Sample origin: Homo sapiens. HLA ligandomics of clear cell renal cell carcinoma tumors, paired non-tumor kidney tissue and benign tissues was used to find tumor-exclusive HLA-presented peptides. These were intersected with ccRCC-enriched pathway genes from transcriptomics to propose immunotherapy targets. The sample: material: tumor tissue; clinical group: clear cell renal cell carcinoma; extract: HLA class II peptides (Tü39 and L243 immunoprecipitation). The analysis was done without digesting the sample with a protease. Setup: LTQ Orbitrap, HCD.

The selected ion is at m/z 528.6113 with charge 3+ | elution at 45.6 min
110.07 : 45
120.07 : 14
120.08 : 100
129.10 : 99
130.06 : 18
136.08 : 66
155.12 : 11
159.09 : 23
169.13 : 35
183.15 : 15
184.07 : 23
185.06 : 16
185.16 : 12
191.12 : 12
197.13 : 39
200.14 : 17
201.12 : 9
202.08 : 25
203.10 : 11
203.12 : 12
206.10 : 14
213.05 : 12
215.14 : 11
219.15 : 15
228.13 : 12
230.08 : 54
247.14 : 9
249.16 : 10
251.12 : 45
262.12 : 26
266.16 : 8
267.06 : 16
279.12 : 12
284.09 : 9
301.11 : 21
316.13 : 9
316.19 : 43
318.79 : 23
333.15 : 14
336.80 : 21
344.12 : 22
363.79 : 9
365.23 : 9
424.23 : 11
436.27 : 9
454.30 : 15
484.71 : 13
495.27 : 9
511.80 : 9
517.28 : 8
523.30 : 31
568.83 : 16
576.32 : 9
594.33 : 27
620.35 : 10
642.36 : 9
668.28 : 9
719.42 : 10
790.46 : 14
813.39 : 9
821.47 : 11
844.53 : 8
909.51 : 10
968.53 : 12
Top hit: NDAFNLASAHKVPVT (0.99)
Modifications: none
Error: +1.1 ppm
Intensity explained: 33%
Source protein: Aminopeptidase N (ANPEP, P15144)
Position in protein: 663-677
Organism: Homo sapiens
Residues whose order the peaks leave open: N1-D2, A7-V12, P13-V14
Peak labels:
imm. H: 110.07
y1: 120.07
imm. F: 120.08
y2-18: 201.12
a2: 202.08
b2-17: 213.05
b2: 230.08
b3-17: 284.09
b3: 301.11
y3: 316.19
int AFN: 333.15
int HKV: 365.23
int SAHK: 424.23
int AHKV: 436.27
y10^2: 511.80
y11^2: 568.83
y12^2: 642.36
y9: 909.51